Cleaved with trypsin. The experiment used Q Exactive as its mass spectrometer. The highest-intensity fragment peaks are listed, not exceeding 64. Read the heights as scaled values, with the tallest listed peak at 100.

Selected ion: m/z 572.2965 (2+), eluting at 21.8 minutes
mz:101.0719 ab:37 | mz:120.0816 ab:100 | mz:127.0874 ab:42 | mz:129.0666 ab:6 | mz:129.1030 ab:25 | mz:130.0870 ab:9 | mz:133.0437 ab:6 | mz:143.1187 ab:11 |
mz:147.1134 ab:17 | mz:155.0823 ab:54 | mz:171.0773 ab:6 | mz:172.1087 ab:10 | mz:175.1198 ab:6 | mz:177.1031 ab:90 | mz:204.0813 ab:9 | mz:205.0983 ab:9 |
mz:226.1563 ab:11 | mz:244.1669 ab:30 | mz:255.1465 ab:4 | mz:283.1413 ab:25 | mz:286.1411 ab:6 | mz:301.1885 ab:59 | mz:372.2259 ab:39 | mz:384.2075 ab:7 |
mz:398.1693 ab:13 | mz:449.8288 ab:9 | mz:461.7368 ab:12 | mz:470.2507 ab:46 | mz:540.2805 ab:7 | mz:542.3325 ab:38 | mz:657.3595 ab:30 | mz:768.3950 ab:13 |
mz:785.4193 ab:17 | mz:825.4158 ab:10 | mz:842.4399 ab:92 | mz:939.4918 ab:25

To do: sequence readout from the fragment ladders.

From precursor m/z 572.2965 and charge 2+, the neutral mass comes to 1142.578 Da.

Beginning at water plus a proton (19.018), read the y ions from the C-terminus:
y1 147.1134: +128.0956 = K
y2 244.1669: +97.0535 = P
y3 301.1885: +57.0216 = G
y4 372.2259: +71.0374 = A
y6 542.3325: +170.1066 = a mass that would fit A + V, or G + L/I
y7 657.3595: +115.0270 = D
y8 785.4193: +128.0598 = Q
y9 842.4399: +57.0206 = G
y10 939.4918: +97.0519 = P
Taking the last y ion from MH+ leaves 204.09 = a mass that would fit F + G

Sequence with mass gaps: <gap 204.09>PGQD<gap 170.1066>AGPK.

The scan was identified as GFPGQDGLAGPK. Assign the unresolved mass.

Gap 204.09 -> GF (204.090)
Gap 170.1066 -> GL (170.106)
Calculated mass 1142.572 Da; observed 1142.578 Da.

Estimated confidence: 99%
Peaks accounted for:
y1 147.1134
y2 244.1669
y3 301.1885
y4 372.2259
y6 542.3325
y7 657.3595
y8 785.4193
y9 842.4399
y10 939.4918
y10^2 470.2507
b2 205.0983
y1-18 129.1030
y1-17 130.0870
y2-18 226.1563
y8-17 768.3950
y8-18^2 384.2075
y9-17 825.4158
y10-17^2 461.7368
a2 177.1031
PG-28 internal 127.0874
AG internal 129.0666
PG internal 155.0823
PGQ internal 283.1413
DGL internal 286.1411
PGQD internal 398.1693
Q immonium 101.0719
F immonium 120.0816